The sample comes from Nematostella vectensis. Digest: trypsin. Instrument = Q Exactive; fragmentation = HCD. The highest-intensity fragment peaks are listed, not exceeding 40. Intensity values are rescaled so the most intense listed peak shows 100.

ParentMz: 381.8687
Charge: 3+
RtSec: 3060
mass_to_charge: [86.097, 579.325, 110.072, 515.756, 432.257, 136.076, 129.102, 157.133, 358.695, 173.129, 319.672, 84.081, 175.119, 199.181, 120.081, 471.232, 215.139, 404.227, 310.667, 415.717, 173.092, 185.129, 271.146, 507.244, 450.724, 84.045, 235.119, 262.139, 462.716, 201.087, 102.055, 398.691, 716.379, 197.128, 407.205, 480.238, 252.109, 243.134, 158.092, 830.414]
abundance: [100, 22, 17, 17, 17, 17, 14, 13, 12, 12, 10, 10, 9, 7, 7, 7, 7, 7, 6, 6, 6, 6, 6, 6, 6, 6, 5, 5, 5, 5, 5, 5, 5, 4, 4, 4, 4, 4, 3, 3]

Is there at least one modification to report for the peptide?
No modifications to list.

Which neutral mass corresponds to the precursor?
It is 1142.584 Da, since (m/z − 1.00728) × 3 gives that value.

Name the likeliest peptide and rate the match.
{"LAENHFSGLR": 0.99}

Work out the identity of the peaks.
  84.05 imm(E-18)
  86.10 imm(L/I)
  102.06 imm(E)
  110.07 imm(H)
  120.08 imm(F)
  157.13 a2
  158.09 y1-17
  173.09 int. AE-28
  175.12 y1
  185.13 b2
  201.09 int. AE
  252.11 int. NH
  358.70 y6(2+)
  407.21 y7-17(2+)
  415.72 y7(2+)
  432.26 y4
  471.23 y8-18(2+)
  480.24 y8(2+)
  507.24 y9-17(2+)
  515.76 y9(2+)
  579.33 y5
  716.38 y6

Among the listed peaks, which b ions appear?
b2.

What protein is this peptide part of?
Mitochondrial-processing peptidase subunit beta (NEMVEDRAFT_v1g168160, A7S9Y6), residues 252 to 261.

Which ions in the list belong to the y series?
y1, y4, y5, y6, y7, y8 and y9.

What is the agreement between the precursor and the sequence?
With a calculated m/z of 381.8684, the error comes to +0.9 ppm.